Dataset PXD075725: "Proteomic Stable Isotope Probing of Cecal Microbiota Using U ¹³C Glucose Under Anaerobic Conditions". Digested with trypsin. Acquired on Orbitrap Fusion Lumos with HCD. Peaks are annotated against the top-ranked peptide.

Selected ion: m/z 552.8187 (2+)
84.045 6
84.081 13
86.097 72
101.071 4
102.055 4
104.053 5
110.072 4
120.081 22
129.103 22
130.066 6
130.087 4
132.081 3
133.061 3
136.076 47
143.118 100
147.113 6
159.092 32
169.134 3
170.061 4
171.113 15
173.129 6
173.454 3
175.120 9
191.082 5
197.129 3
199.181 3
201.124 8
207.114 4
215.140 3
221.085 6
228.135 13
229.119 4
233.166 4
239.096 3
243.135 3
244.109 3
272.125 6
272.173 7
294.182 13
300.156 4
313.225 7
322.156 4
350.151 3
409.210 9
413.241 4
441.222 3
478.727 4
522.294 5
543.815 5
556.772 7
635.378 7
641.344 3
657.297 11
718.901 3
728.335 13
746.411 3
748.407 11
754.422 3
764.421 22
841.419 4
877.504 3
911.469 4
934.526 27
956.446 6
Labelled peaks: 147.113 (y1 +K); 294.182 (y2 +F); 409.210 (y3 +D); 522.294 (y4 +I); 635.378 (y5 +L); 764.421 (y6 +E); 877.504 (y7 +I); 934.526 (y8 +G); 171.113 (b2 +GI); 228.135 (b3 +G); 129.103 (y1-18); 130.087 (y1-17); 746.411 (y6-18); 143.118 (a2); 543.815 (precursor-18^2+); 201.124 (internal ID-28); 215.140 (internal IE-28); 229.119 (internal ID); 243.135 (internal IE); 300.156 (internal GIE); 413.241 (internal IGIE); 84.045 (immonium E-18); 84.081 (immonium K-17); 86.097 (immonium L/I); 102.055 (immonium E); 120.081 (immonium F)
Assignment: GIGIELIDFK
Confidence: firm
Mods: none; Chemical formula: C52H85N11O15; Calculated mass: 1103.6227 Da; Error: +0.2 ppm; Share of listed intensity explained: 60%; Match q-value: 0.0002; Order not fixed by the main ion series: G1-I2
Apparently also in the isolation window: KFEFPVYWGVDLASEHER (4+), giving 175.120 (y1); 441.222 (y3); 657.297 (y5); 728.335 (y6); 748.407 (b6); 841.419 (y7); 911.469 (b7); 956.446 (y8)